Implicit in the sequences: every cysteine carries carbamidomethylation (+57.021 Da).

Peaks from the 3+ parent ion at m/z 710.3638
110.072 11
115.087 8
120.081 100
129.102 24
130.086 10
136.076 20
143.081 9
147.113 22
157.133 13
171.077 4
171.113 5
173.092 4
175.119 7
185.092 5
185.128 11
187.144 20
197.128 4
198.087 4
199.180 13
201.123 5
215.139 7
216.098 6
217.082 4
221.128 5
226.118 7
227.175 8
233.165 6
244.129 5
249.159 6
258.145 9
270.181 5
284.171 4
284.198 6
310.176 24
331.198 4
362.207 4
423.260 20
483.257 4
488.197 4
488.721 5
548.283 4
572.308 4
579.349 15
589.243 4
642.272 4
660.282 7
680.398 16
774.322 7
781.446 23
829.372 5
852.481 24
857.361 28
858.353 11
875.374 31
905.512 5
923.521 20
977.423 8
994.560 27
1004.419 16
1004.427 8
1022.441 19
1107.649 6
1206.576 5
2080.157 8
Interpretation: DKEDTANTFIAAATTGVLYK (confident, 99%)
Modifications: none
Chemical formula: C94H149N23O33
Calculated monoisotopic mass: 2128.0688 Da
Precursor mass error: +0.4 ppm
Share of listed intensity explained: 76%
Protein: Mitochondrial import inner membrane translocase subunit Tim23 (LOC118277530, A0A2H1WWZ9)
Location: 135-154
Species: Spodoptera frugiperda
Precursor neutral mass: 2128.070 Da
Order not fixed by the main ion series: D1-K2, E3-D4, G16-V17
Fragment assignments: 115.087 int(AA-CO); 120.081 imm. F; 129.102 y1-H2O; 130.086 y1-NH3; 136.076 imm. Y; 143.081 int(AA); 147.113 y1; 157.133 int(IA-CO); 173.092 int(TA); 185.128 int(IA); 198.087 int(NT-H2O); 216.098 int(NT); 217.082 int(DT); 226.118 b2-H2O; 244.129 b2; 258.145 int(KE); 270.181 int(GVL); 310.176 y2; 362.207 int(TFI); 423.260 y3; 488.197 b4; 579.349 y5; 589.243 b5; 642.272 b6-H2O; 660.282 b6; 680.398 y6; 774.322 b7; 781.446 y7; 852.481 y8; 857.361 b8-H2O; 858.353 b8-NH3; 875.374 b8; 905.512 y9-H2O; 923.521 y9; 994.560 y10; 1004.427 b9-H2O; 1022.441 b9; 1107.649 y11

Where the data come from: Organisms in this study: Spodoptera frugiperda and Trichoplusia ni. Sample details: strain: Sf21; material: cells; extract: tryptic peptides, high pH reversed-phase prefractionated; method: MaxQuant Andromeda peak list, HCD FTMS. Proteins were subjected to digestion with trypsin. The peak lists were processed by MaxQuant, which moves fragments of known charge to their 1+ m/z.